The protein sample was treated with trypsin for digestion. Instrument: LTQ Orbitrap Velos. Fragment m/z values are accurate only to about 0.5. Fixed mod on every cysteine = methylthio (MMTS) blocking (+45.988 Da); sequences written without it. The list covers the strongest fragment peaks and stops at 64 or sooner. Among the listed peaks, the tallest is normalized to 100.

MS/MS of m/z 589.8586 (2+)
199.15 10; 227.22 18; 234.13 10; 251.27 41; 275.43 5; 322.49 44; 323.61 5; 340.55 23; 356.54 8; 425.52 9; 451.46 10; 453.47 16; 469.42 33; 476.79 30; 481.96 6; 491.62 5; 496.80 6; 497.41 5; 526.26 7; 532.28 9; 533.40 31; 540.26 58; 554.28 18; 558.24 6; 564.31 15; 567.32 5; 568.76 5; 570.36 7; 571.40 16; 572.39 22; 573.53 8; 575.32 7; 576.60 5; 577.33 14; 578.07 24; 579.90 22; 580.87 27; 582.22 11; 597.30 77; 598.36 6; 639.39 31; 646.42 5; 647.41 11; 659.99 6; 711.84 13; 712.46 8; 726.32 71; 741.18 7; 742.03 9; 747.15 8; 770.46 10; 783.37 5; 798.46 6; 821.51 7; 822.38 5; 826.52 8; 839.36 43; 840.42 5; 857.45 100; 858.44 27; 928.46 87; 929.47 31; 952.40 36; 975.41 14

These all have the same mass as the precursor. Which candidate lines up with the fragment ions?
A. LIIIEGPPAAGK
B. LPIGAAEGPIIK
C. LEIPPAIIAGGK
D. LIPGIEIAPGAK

Best fit: A
Number of matched b and y ions: 14 for A, 2 for B, 6 for C and 6 for D.

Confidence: 0.99
Fragment ions: 199.15 -> a2+, 227.22 -> b2+, 453.47 -> b4+, 476.79 -> y10++, 533.40 -> y11++, 540.26 -> y6+, 554.28 -> a5+, 564.31 -> b5-H2O+, 580.87 -> parent-H2O++, 582.22 -> b5+, 597.30 -> y7+, 598.36 -> y7+ 13C, 639.39 -> b6+, 726.32 -> y8+, 821.51 -> y9-H2O+, 839.36 -> y9+, 840.42 -> y9+ 13C, 952.40 -> y10+, 975.41 -> b10+